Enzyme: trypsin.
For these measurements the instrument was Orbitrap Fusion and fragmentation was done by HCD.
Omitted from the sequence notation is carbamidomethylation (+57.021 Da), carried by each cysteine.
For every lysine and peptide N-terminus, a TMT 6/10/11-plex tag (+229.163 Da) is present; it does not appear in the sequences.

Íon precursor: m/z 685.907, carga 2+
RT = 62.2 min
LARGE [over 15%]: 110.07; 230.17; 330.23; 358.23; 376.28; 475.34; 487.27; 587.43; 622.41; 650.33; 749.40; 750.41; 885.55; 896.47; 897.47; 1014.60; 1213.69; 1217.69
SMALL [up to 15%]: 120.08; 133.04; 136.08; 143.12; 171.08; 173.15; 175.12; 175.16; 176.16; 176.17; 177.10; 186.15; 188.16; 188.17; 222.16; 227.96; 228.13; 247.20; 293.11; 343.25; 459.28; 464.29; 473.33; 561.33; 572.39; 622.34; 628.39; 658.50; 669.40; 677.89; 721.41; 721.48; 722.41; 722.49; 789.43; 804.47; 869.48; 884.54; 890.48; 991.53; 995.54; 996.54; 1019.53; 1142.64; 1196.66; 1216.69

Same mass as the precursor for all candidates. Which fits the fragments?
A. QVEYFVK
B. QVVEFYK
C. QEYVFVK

The answer is QEYVFVK, option C. For the b and y ions, the match counts are 7 for A, 3 for B and 11 for C.

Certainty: 0.99
Peak annotations: y1 = 376.28, y2 = 475.34, y3 = 622.41, y4 = 721.48, y5 = 884.54, b1 = 358.23, b2 = 487.27, b3 = 650.33, b4 = 749.40, b5 = 896.47, b6 = 995.54, a1 = 330.23, a2 = 459.28, a3 = 622.34, a4 = 721.41, imm. F = 120.08, imm. Y = 136.08, whole tag = 230.17